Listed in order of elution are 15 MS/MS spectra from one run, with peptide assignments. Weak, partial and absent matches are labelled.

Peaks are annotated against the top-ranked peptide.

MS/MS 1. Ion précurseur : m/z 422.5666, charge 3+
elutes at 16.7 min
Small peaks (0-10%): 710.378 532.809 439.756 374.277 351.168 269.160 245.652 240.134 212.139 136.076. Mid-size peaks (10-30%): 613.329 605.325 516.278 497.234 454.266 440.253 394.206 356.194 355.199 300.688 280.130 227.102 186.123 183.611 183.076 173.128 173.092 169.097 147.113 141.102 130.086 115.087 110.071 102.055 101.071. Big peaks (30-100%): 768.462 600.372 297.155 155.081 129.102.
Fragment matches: no ion series assigned
First choice: not identified

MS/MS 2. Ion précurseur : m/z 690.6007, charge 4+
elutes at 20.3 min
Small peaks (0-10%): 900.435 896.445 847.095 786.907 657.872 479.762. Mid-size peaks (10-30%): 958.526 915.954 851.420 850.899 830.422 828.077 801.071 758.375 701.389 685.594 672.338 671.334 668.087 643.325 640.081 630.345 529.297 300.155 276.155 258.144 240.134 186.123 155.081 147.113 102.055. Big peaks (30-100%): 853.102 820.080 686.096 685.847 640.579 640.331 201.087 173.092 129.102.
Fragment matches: no ion series assigned
First choice: no confident match

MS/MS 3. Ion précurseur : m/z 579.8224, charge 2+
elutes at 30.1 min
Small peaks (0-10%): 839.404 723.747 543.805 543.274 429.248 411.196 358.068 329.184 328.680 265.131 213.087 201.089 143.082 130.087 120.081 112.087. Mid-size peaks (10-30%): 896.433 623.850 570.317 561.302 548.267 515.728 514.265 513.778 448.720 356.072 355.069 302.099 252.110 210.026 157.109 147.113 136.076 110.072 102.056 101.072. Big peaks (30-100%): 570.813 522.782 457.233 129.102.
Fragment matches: no ion series assigned
First choice: no peptide assigned

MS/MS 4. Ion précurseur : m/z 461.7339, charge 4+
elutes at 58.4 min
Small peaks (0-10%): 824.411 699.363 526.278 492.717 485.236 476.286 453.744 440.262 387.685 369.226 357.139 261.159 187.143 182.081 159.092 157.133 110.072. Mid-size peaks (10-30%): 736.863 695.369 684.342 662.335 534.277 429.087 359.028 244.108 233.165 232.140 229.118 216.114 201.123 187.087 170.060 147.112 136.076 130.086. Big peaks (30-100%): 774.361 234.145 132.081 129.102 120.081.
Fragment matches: no ion series assigned
First choice: unassigned

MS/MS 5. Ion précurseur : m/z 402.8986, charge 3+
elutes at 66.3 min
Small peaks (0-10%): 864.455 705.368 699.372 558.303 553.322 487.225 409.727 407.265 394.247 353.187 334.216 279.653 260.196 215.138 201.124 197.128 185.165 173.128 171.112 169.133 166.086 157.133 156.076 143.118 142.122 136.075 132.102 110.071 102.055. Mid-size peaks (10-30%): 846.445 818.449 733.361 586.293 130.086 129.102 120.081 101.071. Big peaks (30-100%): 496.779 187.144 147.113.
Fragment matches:
- 147.113: y1 +K
- 260.196: y2 +L
- 407.265: y3 +F
- 496.779: y9^2
- 553.322: y10^2 +I
- 215.138: b2 +TI
- 129.102: y1-H2O
- 130.086: y1-NH3
- 197.128: b2-H2O
- 187.144: a2
- 143.118: internal IG-CO
- 171.112: internal IG
- 102.055: E immonium
- 120.081: F immonium
First choice: TIGGRSEVFLK - probable

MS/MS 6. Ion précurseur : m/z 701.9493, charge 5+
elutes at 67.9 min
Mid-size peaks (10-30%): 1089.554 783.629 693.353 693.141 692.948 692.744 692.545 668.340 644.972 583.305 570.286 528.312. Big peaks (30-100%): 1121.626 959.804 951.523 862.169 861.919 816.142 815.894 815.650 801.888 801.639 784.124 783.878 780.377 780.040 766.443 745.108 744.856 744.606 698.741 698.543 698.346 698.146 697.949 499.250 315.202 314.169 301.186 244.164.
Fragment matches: no ion series assigned
First choice: none found

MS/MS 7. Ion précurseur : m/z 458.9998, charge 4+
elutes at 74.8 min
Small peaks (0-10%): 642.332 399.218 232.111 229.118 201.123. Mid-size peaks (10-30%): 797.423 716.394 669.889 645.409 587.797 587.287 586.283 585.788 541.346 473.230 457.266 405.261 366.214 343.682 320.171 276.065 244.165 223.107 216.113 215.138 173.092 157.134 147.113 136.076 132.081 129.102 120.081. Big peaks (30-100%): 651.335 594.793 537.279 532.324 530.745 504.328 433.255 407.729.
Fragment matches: no ion series assigned
First choice: no confident match

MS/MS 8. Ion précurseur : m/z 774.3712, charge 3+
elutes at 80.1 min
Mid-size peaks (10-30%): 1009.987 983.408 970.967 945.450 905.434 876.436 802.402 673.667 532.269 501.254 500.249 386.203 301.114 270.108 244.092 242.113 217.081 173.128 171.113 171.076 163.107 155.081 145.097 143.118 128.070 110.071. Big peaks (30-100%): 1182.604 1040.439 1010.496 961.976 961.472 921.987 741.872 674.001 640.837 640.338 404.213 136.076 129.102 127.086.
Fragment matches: no ion series assigned
First choice: unknown

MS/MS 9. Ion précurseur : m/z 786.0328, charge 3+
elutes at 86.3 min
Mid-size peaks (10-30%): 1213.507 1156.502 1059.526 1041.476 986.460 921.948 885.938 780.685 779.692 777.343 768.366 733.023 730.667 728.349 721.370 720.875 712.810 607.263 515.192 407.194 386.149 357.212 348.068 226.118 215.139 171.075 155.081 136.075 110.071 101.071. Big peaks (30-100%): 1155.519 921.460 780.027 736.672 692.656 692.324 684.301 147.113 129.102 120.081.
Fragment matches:
- 147.113: y1 +K
- 885.938: y17^2
- 921.460: y18^2 +A
- 386.149: b3 +C(cam)PQ
- 515.192: b4 +E
- 129.102: y1-H2O
- 780.027: precursor-H2O^3
- 101.071: Q immonium
First choice: C(cam)PQEAGASDQPEPTRGAWASLK - possible

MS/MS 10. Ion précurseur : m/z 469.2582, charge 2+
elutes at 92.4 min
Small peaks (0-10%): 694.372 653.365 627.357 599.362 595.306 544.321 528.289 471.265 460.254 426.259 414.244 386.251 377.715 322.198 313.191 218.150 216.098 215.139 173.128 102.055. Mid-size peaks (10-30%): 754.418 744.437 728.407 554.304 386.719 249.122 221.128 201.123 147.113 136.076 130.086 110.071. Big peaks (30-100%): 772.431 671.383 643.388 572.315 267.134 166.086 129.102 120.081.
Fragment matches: no ion series assigned
First choice: no peptide assigned

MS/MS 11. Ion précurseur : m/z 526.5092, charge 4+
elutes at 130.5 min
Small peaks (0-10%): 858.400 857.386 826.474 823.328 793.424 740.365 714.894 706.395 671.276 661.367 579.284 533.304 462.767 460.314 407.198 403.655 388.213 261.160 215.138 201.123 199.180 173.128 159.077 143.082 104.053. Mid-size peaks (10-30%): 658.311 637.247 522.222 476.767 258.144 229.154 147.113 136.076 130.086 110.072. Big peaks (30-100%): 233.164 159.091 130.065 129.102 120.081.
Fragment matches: no ion series assigned
First choice: no reliable match

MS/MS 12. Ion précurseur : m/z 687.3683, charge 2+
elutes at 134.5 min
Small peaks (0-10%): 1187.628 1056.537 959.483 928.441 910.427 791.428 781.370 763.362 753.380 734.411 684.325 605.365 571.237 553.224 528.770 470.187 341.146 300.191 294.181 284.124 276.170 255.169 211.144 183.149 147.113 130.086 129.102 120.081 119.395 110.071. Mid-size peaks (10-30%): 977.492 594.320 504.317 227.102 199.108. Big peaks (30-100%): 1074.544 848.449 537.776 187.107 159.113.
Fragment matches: no ion series assigned
First choice: none found

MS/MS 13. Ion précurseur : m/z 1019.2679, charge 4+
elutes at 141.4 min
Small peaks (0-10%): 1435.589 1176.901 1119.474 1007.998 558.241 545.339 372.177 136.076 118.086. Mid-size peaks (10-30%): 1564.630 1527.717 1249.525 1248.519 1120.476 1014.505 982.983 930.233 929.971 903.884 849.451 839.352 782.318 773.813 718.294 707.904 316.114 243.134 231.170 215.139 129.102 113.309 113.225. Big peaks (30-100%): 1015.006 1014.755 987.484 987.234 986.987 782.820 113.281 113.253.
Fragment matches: no ion series assigned
First choice: unknown

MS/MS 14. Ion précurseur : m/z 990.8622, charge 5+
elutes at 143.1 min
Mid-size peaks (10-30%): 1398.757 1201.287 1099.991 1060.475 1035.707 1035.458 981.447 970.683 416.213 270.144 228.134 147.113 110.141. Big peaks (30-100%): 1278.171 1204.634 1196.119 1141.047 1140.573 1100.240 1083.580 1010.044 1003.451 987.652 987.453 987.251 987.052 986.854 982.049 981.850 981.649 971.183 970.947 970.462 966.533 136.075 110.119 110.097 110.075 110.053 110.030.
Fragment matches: no ion series assigned
First choice: no reliable match

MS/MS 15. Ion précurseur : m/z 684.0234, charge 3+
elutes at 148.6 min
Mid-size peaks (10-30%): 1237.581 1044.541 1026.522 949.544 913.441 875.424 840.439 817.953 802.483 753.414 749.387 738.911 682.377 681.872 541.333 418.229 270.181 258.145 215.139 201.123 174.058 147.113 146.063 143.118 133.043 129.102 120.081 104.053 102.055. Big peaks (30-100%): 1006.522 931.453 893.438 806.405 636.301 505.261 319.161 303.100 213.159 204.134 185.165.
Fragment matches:
- 147.113: y1 +K
- 1237.581: y10
- 270.181: b3 +VGL
- 682.377: b7-H2O
- 129.102: a2
- 102.055: E immonium
- 120.081: F immonium
First choice: VGLTSEILNSFEHEFLSK - possible

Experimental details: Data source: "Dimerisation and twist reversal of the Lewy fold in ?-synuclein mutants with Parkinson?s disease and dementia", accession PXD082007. Sample source (organism): Homo sapiens. Recorded for this sample: material: brain; extract: sarkosyl-insoluble fraction; method: label-free LC-MS/MS, Q Exactive Plus. The peptides come from proteins digested with trypsin. The fragments were produced by HCD.